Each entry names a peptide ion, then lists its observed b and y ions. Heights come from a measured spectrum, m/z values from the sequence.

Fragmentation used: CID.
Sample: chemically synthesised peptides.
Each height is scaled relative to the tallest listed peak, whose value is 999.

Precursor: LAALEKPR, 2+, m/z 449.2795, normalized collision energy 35
175.119 70 y1+
185.128 230 b2+
256.166 260 b3+
265.158 30 y4++
272.172 160 y2+
321.700 140 y5++
357.219 999 y6++
369.250 60 b4+
392.737 589 y7++
400.267 320 y3+
498.292 80 b5+
529.309 589 y4+
626.387 30 b6+
642.393 260 y5+
713.430 370 y6+
723.440 10 b7+
784.468 40 y7+

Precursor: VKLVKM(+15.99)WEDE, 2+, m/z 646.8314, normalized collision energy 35
228.171 170 b2+
263.087 113 y2+
284.713 19 b5++
341.255 207 b3+
392.130 38 y3+
440.323 151 b4+
451.270 19 b7++
515.791 207 b8++
533.250 113 y8++
568.418 132 b5+
573.305 999 b9++
578.209 170 y4+
597.297 339 y9++
715.453 57 b6+
725.245 132 y5+
853.340 358 y6+
901.533 132 b7+
952.408 302 y7+
1030.575 207 b8+
1065.492 659 y8+
1145.602 189 b9+

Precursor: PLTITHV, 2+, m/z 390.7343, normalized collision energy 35
118.086 20 y1+
211.144 300 b2+
255.145 60 y2+
312.192 70 b3+
332.195 300 b6++
342.208 70 y6++
356.193 70 y3+
425.276 20 b4+
469.277 90 y4+
526.324 30 b5+
570.325 999 y5+
663.382 90 b6+
683.409 110 y6+

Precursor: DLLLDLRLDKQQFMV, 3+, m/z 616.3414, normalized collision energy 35
229.118 110 b2+
249.127 20 y2+
342.202 130 b3+
390.707 10 y6++
396.195 10 y3+
420.253 30 b7++
455.286 60 b4+
476.795 10 b8++
524.254 60 y4+
534.308 230 b9++
570.313 80 b5+
582.813 60 y9++
598.356 320 b10++
639.355 90 y10++
652.312 10 y5+
662.385 20 b11++
696.869 290 y11++
726.414 100 b12++
753.411 789 y12++
799.949 519 b13++
809.953 999 y13++
865.469 609 b14++
866.495 360 y14++
1008.518 20 y8+
1067.609 20 b9+